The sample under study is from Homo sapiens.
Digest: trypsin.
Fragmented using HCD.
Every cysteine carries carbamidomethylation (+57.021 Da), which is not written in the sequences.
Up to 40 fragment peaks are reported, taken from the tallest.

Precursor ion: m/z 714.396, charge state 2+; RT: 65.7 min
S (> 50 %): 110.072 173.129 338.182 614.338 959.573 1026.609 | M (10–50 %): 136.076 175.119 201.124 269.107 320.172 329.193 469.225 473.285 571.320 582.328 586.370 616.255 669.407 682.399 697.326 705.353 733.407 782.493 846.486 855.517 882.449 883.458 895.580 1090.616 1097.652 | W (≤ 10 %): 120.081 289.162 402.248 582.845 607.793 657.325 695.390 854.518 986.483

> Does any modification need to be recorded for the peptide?
Yes, this peptide has oxidation on M7.

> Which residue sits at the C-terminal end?
It is arginine (R).

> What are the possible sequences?
- SLHMLLM(ox)LALNR	99%

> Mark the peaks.
y1 (175.119); y2 (289.162); y3 (402.248); y4 (473.285); y5 (586.370); y6 (733.407); y7 (846.486); y8 (959.573); y9 (1090.616); y10^2 (614.338); b2 (201.124); b3 (338.182); b4 (469.225); b6 (695.390); y6-CH4SO (669.407); y7-CH4SO (782.493); y8-CH4SO (895.580); y9-CH4SO (1026.609); b3-H2O (320.172); a2 (173.129); p-CH4SO^2 (682.399); HM internal (269.107); immonium H (110.072)

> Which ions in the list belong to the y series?
y1, y2, y3, y4, y5, y6, y7, y8, y9 and y10.

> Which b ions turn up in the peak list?
b2, b3, b4 and b6.

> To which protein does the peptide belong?
Origin recognition complex subunit 4 (ORC4, O43929), residues 278 to 289.

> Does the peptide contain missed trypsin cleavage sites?
It has none.